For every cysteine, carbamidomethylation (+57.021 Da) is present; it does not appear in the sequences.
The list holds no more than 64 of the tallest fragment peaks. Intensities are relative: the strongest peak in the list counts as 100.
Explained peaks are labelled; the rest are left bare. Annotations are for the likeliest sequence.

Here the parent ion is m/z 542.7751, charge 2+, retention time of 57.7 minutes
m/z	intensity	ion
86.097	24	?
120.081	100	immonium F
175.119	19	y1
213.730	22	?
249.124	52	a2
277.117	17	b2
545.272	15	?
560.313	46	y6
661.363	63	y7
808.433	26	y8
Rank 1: EFFTGSVAAR - 0.90
Modified residues: none
Chemical formula: C49H73N13O15
Monoisotopic mass: 1083.5349 Da
Error: +0.7 ppm
Share of listed intensity explained: 84%
Cleavages seen: 4 of 9
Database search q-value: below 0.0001
Residues the ladder does not order: E1-F2, G5-A9

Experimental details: The sample analysed here came from Microbacterium sp. Sample details: strain: Viu2A. The proteins underwent trypsin digestion. Measurements were performed with Q Exactive HF as the instrument.